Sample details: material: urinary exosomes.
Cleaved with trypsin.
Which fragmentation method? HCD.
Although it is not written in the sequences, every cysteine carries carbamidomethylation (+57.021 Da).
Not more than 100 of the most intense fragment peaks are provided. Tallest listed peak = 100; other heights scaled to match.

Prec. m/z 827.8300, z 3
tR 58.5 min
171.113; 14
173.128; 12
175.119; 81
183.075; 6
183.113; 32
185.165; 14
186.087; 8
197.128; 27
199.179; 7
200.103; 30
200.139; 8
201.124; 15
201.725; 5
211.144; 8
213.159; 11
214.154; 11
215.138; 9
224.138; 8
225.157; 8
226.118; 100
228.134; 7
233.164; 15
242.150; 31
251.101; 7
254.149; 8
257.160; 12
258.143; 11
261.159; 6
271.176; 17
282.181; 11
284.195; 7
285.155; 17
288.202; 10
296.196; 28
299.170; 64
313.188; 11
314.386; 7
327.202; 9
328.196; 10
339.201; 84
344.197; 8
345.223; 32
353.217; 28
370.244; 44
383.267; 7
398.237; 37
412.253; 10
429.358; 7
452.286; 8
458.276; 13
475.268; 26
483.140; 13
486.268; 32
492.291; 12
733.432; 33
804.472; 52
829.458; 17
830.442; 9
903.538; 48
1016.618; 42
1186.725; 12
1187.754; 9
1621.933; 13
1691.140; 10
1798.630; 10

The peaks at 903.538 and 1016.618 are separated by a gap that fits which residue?
For a gap of 113.080, the match is leucine or isoleucine (L/I), with residue mass 113.084.

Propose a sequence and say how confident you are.
GALGVVPQLFITVGILVAQIFGLR
Reliability: probable
Close rivals: none close

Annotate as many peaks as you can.
175.119 y1, 214.154 a3, 224.138 b3-H2O, 242.150 b3, 258.143 internal TVG, 271.176 y2-NH3, 284.195 internal GIL, 288.202 y2, 296.196 internal VVP, 299.170 b4, 313.188 internal AQI, 328.196 y3-NH3, 339.201 internal PQL, 345.223 y3, 353.217 internal GVVP, 370.244 a5, 383.267 internal VGIL, 398.237 b5, 412.253 internal LVAQ, 475.268 y4-NH3, 486.268 internal PQLF, 492.291 y4, 733.432 y6, 804.472 y7, 903.538 y8, 1016.618 y9, 1186.725 y11